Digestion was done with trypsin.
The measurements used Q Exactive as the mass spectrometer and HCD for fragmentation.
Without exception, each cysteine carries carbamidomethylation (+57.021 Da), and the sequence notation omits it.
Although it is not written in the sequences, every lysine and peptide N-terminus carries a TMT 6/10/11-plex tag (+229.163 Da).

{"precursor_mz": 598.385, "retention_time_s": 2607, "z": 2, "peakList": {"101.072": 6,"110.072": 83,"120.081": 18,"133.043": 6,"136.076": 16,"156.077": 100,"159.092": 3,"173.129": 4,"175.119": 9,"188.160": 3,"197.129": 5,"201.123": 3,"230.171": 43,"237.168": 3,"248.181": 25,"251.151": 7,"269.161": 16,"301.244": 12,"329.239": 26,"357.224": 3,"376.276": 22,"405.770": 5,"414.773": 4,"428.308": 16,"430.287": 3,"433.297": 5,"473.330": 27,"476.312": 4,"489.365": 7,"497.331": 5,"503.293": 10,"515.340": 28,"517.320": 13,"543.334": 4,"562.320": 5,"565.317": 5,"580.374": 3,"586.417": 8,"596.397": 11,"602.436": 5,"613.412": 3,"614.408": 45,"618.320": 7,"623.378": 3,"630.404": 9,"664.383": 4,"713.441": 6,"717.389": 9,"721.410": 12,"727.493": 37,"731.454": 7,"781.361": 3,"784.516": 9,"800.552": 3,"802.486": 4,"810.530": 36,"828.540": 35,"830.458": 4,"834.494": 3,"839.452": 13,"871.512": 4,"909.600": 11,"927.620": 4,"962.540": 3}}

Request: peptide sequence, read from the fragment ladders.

The precursor ion at m/z 598.385 carries charge 2+, so its neutral mass is 1194.755 Da.

From the N-terminus, the b series, with one proton (1.007) as its origin:
b1 329.239: +328.232 = V with the terminal +229.16
b2 428.308: +99.069 = V
b3 515.340: +87.032 = S
b4 614.408: +99.068 = V
b5 727.493: +113.085 = L/I
b6 828.540: +101.047 = T
Going from the last b ion to the whole peptide (MH+ minus water): 349.21 = an unread stretch

So far the sequence reads VVSVLT{349.21}, with masses in place of the unread parts. L stands for leucine or isoleucine, which have the same mass.

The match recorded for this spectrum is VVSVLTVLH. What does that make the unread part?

349.21 Da is VLH, whose residues add up to 349.211.
Peptide mass: 1194.754 Da (calculated).

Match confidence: high
What each peak is: y1 at 156.077, y2 at 269.161, b1 at 329.239, b2 at 428.308, b3 at 515.340, b4 at 614.408, b5 at 727.493, b6 at 828.540, y2-18 at 251.151, b3-18 at 497.331, b4-18 at 596.397, b6-18 at 810.530, b7-18 at 909.600, a1 at 301.244, a4 at 586.417, int(TV-28) at 173.129, int(TV) at 201.123, imm. H at 110.072, tag ion at 230.171